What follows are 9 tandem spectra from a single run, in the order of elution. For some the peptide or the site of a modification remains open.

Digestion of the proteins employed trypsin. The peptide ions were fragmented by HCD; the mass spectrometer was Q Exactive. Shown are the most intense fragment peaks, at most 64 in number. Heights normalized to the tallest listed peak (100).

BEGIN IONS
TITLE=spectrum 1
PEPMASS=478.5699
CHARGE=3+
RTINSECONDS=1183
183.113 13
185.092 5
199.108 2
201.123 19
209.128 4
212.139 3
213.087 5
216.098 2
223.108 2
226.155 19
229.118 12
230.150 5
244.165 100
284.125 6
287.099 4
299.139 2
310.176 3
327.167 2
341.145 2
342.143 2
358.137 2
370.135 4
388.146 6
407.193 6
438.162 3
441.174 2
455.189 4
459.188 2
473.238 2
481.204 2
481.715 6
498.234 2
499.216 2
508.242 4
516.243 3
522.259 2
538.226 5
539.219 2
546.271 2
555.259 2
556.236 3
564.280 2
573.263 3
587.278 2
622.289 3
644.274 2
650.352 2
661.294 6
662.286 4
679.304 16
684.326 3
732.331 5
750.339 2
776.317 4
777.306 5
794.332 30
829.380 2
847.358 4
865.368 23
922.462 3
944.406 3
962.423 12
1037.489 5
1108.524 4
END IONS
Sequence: IDPAN[Deamidated]GNTKYDPK (98%)
Modified residues: deamidation on N5
Monoisotopic mass: 1432.6834 Da
Error: +3.1 ppm
Matched intensity: 48%
Bonds covered: 7 of 12
Residues whose order the peaks leave open: I1-D2, G6-T8, Y10-D11, P12-K13
Ions assigned: 244.165 [y2], 522.259 [y4], 650.352 [y5], 922.462 [y8], 1037.489 [y9], 1108.524 [y10], 229.118 [b2], 226.155 [y2-H2O], 201.123 [a2], 284.125 [int DPA], 287.099 [int N[Deamidated]GN], 341.145 [int PAN[Deamidated]G], 358.137 [int AN[Deamidated]GN], 388.146 [int N[Deamidated]GNT], 407.193 [int KYD], 455.189 [int PAN[Deamidated]GN], 508.242 [int TKYD], 556.236 [int PAN[Deamidated]GNT]

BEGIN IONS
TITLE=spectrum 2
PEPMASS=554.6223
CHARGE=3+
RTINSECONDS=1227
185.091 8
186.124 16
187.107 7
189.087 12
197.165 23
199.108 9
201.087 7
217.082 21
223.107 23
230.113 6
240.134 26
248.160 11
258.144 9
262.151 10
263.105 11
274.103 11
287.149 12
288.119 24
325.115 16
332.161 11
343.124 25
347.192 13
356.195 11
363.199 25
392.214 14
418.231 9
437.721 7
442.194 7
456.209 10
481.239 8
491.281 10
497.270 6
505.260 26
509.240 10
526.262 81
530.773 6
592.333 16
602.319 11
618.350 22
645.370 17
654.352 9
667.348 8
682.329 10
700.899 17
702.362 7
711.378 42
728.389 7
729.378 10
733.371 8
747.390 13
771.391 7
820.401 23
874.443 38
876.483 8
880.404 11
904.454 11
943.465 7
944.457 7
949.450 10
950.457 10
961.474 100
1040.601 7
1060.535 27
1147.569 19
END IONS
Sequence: KIGDTSVSYK[Carbamidomethyl]YTSR (90%)
Modified residues: carbamidomethylation on K10
Monoisotopic mass: 1660.8420 Da
Error: +1.8 ppm
Matched intensity: 50%
Bonds covered: 9 of 13
Source protein: Lamin-B1 (LMNB1, P20700)
Position in protein: 474-487
Species: Homo sapiens
Residues whose order the peaks leave open: K1-G3, D4-T5, S13-R14
Ions assigned: 262.151 [y2], 363.199 [y3], 526.262 [y4], 711.378 [y5], 356.195 [y5²⁺], 874.443 [y6], 437.721 [y6²⁺], 961.474 [y7], 481.239 [y7²⁺], 1060.535 [y8], 530.773 [y8²⁺], 1147.569 [y9], 682.329 [y11²⁺], 258.144 [b5²⁺], 602.319 [b6], 509.240 [y4-NH3], 347.192 [y5-H2O²⁺], 943.465 [y7-H2O], 944.457 [y7-NH3], 199.108 [b4-NH3²⁺], 497.270 [b5-H2O], 771.391 [b8-NH3], 187.107 [int SV], 189.087 [int TS], 217.082 [int DT], 274.103 [int GDT]

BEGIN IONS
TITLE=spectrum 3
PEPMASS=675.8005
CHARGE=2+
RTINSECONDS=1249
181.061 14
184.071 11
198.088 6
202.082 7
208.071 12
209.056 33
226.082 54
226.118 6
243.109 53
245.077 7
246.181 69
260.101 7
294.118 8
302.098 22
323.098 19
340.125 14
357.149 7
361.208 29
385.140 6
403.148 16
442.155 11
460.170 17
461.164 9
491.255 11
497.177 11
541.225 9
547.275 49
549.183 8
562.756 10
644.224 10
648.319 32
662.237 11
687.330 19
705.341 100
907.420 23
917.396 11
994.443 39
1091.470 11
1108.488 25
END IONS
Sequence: NQNSW[Oxidation]GTGEDVK (75%) or something else (25%)
Ions assigned: 246.181 [y2], 361.208 [y3], 547.275 [y5], 648.319 [y6], 705.341 [y7], 907.420 [y8], 994.443 [y9], 1108.488 [y10], 243.109 [b2], 357.149 [b3], 687.330 [y7-H2O], 1091.470 [y10-NH3], 226.082 [b2-NH3], 340.125 [b3-NH3], 184.071 [int NS-H2O], 202.082 [int NS], 245.077 [int ED], 260.101 [int W[Oxidation]G], 302.098 [int GED], 403.148 [int TGED]

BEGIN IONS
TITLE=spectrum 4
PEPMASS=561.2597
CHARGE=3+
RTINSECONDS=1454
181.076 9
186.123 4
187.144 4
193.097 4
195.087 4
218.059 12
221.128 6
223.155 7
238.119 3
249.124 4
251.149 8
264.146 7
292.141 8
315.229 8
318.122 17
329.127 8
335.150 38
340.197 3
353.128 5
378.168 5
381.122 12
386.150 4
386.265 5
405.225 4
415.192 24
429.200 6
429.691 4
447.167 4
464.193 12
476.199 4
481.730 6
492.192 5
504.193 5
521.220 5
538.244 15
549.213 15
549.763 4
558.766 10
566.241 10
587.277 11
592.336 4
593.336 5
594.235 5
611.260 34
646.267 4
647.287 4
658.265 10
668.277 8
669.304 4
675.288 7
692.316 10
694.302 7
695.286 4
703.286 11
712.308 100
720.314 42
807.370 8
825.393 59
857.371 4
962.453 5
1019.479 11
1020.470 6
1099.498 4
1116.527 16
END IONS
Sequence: [Carbamidomethyl]-KC[Carbamidomethyl]GYPGHLTFEC[Carbamidomethyl]R (75%) or K[Carbamidomethyl]C[Carbamidomethyl]GYPGHLTFEC[Carbamidomethyl]R (15%)
Source protein: Protein SREK1IP1 (SREK1IP1, Q8N9Q2)
Position in protein: 17-29
Species: Homo sapiens
Ions assigned (first sequence): 335.150 [y2], 464.193 [y3], 611.260 [y4], 712.308 [y5], 825.393 [y6], 962.453 [y7], 481.730 [y7²⁺], 1019.479 [y8], 1116.527 [y9], 558.766 [y9²⁺], 186.123 [b1], 566.241 [b4], 720.314 [b6], 857.371 [b7], 318.122 [y2-NH3], 447.167 [y3-NH3], 594.235 [y4-NH3], 694.302 [y5-H2O], 695.286 [y5-NH3], 1099.498 [y9-NH3], 549.763 [y9-H2O²⁺], 329.127 [b2-NH3], 386.150 [b3-NH3], 549.213 [b4-NH3], 646.267 [b5-NH3], 703.286 [b6-NH3], 538.244 [a4], 692.316 [a6], 195.087 [int GH], 218.059 [int C[Carbamidomethyl]G], 221.128 [int TF-CO], 223.155 [int HL-CO], 249.124 [int TF], 251.149 [int HL], 292.141 [int PGH], 378.168 [int TFE], 381.122 [int C[Carbamidomethyl]GY], 405.225 [int PGHL]

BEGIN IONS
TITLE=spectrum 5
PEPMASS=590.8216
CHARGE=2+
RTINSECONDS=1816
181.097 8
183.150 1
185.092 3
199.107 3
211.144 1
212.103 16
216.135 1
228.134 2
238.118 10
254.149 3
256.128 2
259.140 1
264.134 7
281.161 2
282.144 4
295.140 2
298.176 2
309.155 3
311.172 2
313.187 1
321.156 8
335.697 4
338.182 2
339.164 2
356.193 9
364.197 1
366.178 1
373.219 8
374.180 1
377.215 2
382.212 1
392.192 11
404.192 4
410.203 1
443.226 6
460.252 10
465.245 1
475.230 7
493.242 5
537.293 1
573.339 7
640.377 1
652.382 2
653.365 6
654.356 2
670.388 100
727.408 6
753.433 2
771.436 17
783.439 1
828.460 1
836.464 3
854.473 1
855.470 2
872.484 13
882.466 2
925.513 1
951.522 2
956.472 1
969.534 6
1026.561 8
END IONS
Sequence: [Delta:H(2)C(2)]-AGGPTTPLSPTR (90%)
Modified residues: an acetaldehyde adduct on the N-terminus
Monoisotopic mass: 1179.6248 Da
Error: +3.3 ppm
Matched intensity: 78%
Bonds covered: 8 of 11
Source protein: Lamin-B1 (LMNB1, P20700)
Position in protein: 15-26
Species: Homo sapiens
Residues whose order the peaks leave open: A1-G2, P10-R12
Ions assigned: 373.219 [y3], 460.252 [y4], 573.339 [y5], 670.388 [y6], 335.697 [y6²⁺], 771.436 [y7], 872.484 [y8], 969.534 [y9], 1026.561 [y10], 212.103 [b3], 309.155 [b4], 410.203 [b5], 259.140 [y2-NH3], 356.193 [y3-NH3], 443.226 [y4-NH3], 652.382 [y6-H2O], 653.365 [y6-NH3], 377.215 [y7-H2O²⁺], 854.473 [y8-H2O], 951.522 [y9-H2O], 392.192 [b5-H2O], 493.242 [b6-H2O], 281.161 [a4], 181.097 [int PT-H2O], 183.150 [int PL-CO], 185.092 [int SP], 199.107 [int PT], 211.144 [int PL], 238.118 [int GPT-H2O], 256.128 [int GPT], 298.176 [int PLS]

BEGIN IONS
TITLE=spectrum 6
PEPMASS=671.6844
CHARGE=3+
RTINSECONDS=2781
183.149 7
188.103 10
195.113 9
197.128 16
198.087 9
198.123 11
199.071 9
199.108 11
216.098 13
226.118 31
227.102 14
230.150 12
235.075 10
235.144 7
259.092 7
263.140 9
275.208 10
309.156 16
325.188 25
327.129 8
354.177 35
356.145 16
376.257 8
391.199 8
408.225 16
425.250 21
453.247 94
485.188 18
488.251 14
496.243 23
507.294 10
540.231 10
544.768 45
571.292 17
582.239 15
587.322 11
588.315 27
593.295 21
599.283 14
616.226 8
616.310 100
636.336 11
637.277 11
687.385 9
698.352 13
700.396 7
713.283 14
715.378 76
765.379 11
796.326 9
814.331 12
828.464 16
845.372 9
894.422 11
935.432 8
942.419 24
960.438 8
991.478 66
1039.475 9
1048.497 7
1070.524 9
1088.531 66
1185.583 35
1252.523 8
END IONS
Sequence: [Carbamidomethyl]-APQVYVLPPPEEEMTKK (75%) or something else (25%)
Ions assigned: 275.208 [y2], 376.257 [y3], 507.294 [y4], 636.336 [y5], 765.379 [y6], 894.422 [y7], 991.478 [y8], 496.243 [y8²⁺], 1088.531 [y9], 544.768 [y9²⁺], 1185.583 [y10], 593.295 [y10²⁺], 226.118 [b2], 354.177 [b3], 453.247 [b4], 616.310 [b5], 715.378 [b6], 828.464 [b7], 1070.524 [y9-H2O], 599.283 [b5-NH3], 698.352 [b6-NH3], 198.123 [a2], 425.250 [a4], 588.315 [a5], 687.385 [a6], 195.113 [int PP], 199.108 [int PE-CO], 227.102 [int PE], 230.150 [int TK], 235.144 [int VY-CO], 259.092 [int EE], 263.140 [int VY], 325.188 [int PQV], 356.145 [int PEE], 391.199 [int QVY], 485.188 [int PEEE], 488.251 [int PQVY], 582.239 [int PPEEE], 587.322 [int PQVYV], 616.226 [int PEEEM], 713.283 [int PPEEEM]

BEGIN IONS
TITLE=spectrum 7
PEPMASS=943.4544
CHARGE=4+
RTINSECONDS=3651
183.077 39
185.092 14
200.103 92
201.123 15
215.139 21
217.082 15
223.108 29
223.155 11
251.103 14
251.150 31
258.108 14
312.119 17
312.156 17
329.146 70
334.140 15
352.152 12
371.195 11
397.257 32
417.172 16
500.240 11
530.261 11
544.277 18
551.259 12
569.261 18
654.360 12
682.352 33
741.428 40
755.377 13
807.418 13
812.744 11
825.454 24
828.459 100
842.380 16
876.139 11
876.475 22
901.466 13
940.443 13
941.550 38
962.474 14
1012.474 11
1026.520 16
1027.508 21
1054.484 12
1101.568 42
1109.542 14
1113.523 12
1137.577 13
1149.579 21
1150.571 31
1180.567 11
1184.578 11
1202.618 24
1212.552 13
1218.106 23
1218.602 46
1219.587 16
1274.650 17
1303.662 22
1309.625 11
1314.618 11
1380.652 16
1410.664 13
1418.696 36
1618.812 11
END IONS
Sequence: AQELSYTSATTTDQHGLAEFSIDTTC[Carbamidomethyl]ISGSSLHIK as its M+1 isotope (55%) or AQELSYTSATTTDQ[Deamidated]HGLAEFSIDTTC[Carbamidomethyl]ISGSSLHIK (25%) or something else (20%)
Ions assigned (first sequence): 397.257 [y3], 741.428 [y7], 828.459 [y8], 941.550 [y9], 1101.568 [y10], 1202.618 [y11], 1303.662 [y12], 1418.696 [y13], 1618.812 [y15], 940.443 [y26³⁺], 200.103 [b2], 329.146 [b3], 183.077 [b2-NH3], 312.119 [b3-NH3], 201.123 [int LS], 217.082 [int TD], 223.108 [int SY-CO], 223.155 [int LH-CO], 251.103 [int SY], 251.150 [int LH], 258.108 [int QE], 334.140 [int SYT-H2O], 352.152 [int SYT], 371.195 [int QEL]

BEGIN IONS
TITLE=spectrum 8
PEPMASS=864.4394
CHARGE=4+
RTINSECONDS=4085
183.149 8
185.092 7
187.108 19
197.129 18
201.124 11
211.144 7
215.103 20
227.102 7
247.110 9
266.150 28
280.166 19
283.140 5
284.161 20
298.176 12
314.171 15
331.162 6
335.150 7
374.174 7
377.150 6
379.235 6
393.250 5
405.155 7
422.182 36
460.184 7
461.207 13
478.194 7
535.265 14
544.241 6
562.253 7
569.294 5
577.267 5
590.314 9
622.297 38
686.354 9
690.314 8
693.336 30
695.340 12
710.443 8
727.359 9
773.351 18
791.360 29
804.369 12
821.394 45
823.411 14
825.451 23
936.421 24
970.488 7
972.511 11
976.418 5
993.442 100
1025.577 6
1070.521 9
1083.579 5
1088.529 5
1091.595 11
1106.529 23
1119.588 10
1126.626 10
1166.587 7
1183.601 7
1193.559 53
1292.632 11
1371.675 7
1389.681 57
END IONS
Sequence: IRDTLPEFFPVC[Carbamidomethyl]FSSDSTEVTTVDLSVHVR as its M+1 isotope (60%) or something else (40%)
Ions assigned: 1025.577 [y9], 1126.626 [y10], 825.451 [b7], 972.511 [b8], 1119.588 [b9], 1091.595 [a9]

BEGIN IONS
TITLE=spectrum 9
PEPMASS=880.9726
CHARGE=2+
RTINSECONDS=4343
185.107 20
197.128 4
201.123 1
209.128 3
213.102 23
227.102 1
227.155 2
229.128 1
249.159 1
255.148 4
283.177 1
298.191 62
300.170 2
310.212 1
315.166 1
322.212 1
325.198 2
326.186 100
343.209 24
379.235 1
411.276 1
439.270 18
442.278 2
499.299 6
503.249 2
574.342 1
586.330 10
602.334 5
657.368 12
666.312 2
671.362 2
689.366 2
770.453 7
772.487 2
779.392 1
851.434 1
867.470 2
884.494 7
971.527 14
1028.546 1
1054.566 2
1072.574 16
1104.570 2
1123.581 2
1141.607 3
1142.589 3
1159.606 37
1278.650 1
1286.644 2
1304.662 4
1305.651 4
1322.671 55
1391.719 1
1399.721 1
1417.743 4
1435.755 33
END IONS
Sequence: [Delta:H(2)C(2)]-LWIYSTSNLASGVPAR (80%) or something else (20%)
Ions assigned: 343.209 [y3], 442.278 [y4], 499.299 [y5], 586.330 [y6], 657.368 [y7], 770.453 [y8], 884.494 [y9], 971.527 [y10], 1072.574 [y11], 1159.606 [y12], 1322.671 [y13], 1435.755 [y14], 326.186 [b2], 439.270 [b3], 602.334 [b4], 689.366 [b5], 1104.570 [b9], 229.128 [y2-NH3], 325.198 [y3-H2O], 867.470 [y9-NH3], 1054.566 [y11-H2O], 1141.607 [y12-H2O], 1142.589 [y12-NH3], 1304.662 [y13-H2O], 1305.651 [y13-NH3], 1417.743 [y14-H2O], 671.362 [b5-H2O], 298.191 [a2], 411.276 [a3], 574.342 [a4], 197.128 [int VP], 300.170 [int WI], 315.166 [int SNL]